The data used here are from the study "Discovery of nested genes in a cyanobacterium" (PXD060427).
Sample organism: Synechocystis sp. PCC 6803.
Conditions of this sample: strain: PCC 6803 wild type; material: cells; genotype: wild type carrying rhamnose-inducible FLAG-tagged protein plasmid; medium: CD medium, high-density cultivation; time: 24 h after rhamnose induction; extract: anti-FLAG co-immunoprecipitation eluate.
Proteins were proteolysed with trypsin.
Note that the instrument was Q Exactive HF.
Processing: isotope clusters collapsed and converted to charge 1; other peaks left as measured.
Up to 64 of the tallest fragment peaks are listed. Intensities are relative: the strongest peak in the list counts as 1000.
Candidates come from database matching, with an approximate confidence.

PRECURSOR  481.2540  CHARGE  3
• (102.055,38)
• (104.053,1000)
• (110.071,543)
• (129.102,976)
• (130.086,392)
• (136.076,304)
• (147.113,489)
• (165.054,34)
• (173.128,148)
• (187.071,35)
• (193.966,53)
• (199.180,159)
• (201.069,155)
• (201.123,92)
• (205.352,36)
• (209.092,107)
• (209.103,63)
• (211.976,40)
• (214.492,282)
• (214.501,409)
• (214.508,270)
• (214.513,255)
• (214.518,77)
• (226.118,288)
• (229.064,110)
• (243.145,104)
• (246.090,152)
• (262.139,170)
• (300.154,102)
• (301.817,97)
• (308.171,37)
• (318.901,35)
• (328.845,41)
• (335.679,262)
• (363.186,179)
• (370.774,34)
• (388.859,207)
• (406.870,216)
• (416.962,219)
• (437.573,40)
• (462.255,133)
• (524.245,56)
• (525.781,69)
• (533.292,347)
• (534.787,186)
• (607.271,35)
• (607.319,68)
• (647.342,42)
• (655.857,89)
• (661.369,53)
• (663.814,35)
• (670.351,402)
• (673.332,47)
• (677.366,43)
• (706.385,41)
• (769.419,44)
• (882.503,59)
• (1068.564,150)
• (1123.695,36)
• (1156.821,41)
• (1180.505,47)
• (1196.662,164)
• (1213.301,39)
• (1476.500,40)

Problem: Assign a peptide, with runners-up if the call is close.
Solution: MNKGELVHAVTDK (prob. 99%)

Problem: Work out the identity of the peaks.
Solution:
102.055 → imm E
104.053 → imm M
110.071 → imm H
129.102 → y1-H2O
130.086 → y1-NH3
147.113 → y1
173.128 → int(VT-CO)
187.071 → int(GE)
201.123 → int(VT)
209.103 → int(HA)
229.064 → b2-NH3
243.145 → int(NK)
246.090 → b2
262.139 → y2
300.154 → int(GEL)
308.171 → int(VHA)
335.679 → y6(2+)
363.186 → y3
437.573 → y12(3+)
462.255 → y4
525.781 → y10-H2O(2+)
533.292 → y5
534.787 → y10(2+)
647.342 → y12-NH3(2+)
655.857 → y12(2+)
670.351 → y6
673.332 → b6
769.419 → y7
882.503 → y8
1068.564 → y10
1196.662 → y11